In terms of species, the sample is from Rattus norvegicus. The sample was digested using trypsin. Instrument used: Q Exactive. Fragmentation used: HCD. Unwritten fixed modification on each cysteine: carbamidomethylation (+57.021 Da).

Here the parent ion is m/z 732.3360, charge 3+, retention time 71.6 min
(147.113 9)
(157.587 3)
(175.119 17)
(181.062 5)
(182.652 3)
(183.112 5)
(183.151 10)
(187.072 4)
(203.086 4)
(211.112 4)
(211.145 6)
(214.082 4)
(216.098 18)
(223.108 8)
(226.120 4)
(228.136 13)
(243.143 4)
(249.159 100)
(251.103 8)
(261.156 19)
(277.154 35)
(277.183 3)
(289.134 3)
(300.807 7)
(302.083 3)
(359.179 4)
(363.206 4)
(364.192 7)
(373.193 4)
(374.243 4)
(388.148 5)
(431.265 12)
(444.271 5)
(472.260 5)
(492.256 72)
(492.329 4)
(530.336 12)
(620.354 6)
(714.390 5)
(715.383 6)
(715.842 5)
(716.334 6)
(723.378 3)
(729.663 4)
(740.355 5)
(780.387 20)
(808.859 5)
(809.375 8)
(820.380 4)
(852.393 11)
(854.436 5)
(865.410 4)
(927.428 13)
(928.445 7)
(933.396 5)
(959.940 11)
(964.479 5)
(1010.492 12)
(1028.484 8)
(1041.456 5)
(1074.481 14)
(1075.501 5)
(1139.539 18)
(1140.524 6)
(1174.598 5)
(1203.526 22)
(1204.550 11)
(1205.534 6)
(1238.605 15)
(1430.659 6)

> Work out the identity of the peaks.
y1 175.12, y4 492.26, y5 620.35, y6 780.39, y7 927.43, y8 1074.48, y9 1203.53, y11 1430.66, y11++ 715.84, y13++ 808.86, y14++ 852.39, y16++ 959.94, y17++ 1041.46, b2 277.15, b3 364.19, y8-CH4SO 1010.49, y9-CH4SO 1139.54, y14-CH4SO++ 820.38, a2 249.16, internal-GE 187.07, internal-SQ 216.10, internal-YS-CO 223.11, internal-NI 228.14, internal-YS 251.10, internal-CK 289.13, internal-SGEN 388.15

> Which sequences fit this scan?
* IYSQSGENIEFM[Oxidation]CKPGYR (firm)

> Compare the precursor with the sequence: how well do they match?
m/z calculated: 732.3347. Resulting error: +1.8 ppm.

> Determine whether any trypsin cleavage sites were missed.
Zero missed sites.